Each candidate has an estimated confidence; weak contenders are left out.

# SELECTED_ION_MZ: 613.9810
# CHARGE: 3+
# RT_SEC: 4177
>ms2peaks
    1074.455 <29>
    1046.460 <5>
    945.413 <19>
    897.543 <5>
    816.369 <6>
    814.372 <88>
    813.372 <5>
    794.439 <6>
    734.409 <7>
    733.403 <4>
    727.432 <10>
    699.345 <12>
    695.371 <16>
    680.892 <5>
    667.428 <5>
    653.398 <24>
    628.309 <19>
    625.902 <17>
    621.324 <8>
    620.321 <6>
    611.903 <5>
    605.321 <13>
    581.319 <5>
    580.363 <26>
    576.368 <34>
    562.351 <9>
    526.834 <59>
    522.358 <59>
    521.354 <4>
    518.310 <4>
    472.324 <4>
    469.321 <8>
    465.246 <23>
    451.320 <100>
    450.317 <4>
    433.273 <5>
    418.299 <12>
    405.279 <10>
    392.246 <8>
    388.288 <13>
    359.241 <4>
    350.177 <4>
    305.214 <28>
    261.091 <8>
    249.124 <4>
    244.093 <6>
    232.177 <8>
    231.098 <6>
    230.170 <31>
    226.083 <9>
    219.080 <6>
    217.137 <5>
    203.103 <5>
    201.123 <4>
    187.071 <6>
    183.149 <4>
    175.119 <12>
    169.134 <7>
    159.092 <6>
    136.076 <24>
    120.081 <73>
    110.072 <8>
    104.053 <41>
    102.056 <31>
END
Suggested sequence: (tmtpro)-C(cam)YADMELMAK(tmtpro)
Confidence: secure
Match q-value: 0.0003; Order not fixed by the main ion series: none
Matched peaks: imm. E 102.056 | imm. M 104.053 | imm. Y 136.076 | int. AD 187.071 | int. ME 261.091 | intact tag 305.214 | y1 451.320 | b1 465.246 | y2 522.358 | b2 628.309 | y3 653.398 | b3 699.345 | b4 814.372 | b5 945.413 | a6 1046.460 | b6 1074.455

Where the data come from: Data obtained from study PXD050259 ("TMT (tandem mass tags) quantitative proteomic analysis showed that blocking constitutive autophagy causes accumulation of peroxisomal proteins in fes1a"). organism=Arabidopsis thaliana. Sample conditions: material: seedlings; medium: MS solid medium. Protease used: trypsin. Acquisition details: instrument Q Exactive HF, fragmentation HCD.